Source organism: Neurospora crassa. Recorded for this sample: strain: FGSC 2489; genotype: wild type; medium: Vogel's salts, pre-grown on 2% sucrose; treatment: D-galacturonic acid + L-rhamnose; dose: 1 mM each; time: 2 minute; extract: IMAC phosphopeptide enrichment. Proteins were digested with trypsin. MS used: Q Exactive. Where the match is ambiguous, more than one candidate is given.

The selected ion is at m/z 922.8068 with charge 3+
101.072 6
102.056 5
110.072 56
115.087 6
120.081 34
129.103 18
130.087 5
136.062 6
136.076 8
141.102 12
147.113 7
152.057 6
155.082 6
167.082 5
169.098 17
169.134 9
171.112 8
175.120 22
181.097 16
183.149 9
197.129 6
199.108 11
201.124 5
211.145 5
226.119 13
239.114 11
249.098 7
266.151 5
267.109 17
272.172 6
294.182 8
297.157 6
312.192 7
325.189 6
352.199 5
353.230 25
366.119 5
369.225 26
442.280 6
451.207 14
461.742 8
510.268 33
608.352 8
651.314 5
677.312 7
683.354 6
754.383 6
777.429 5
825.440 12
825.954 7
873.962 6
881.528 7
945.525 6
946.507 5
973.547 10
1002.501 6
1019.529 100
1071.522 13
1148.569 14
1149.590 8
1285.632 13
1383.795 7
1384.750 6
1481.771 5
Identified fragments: y1 (175.12) | y2 (272.17) | y3 (369.23) | y6 (683.35) | y7 (754.38) | y9²⁺ (461.74) | y10 (1019.53) | y10²⁺ (510.27) | y11 (1148.57) | y12 (1285.63) | y18²⁺ (946.51) | b3 (451.21) | b9 (1071.52) | b13 (1481.77) | y3-NH3 (352.20) | y10-NH3 (1002.50) | y22-H2O²⁺ (1149.59) | b3-H3PO4 (353.23) | b7-H3PO4 (777.43) | b9-H3PO4 (973.55) | b13-H3PO4 (1383.80) | internal PA-CO (141.10) | internal PA (169.10) | internal PV-CO (169.13) | internal PT-CO (171.11) | internal PT-H2O (181.10) | internal PV (197.13) | internal PT (199.11) | internal HE-CO (239.11) | internal HE-H2O (249.10) | internal PPA (266.15) | internal HE (267.11) | internal PVP (294.18) | internal PAAG (297.16) | internal PTL (312.19) | immonium Q (101.07) | immonium E (102.06) | immonium H (110.07)
Rank 1: IRT[Phospho]PEPTPVPTLVHEPPAAGQEPPR (probable, 90%); alternatively IRTPEPT[Phospho]PVPTLVHEPPAAGQEPPR (unlikely, 5%)
Chemical formula: C120H193N34O39P; Calculated mass: 2765.3902 Da; Mass error: +3.0 ppm; Matched intensity: 72%; Backbone bonds with an ion: 12 of 24; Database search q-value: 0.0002; Protein: PHD finger and BAH domain-containing protein (NCU07412, Q7S1G1); Protein positions: 991-1015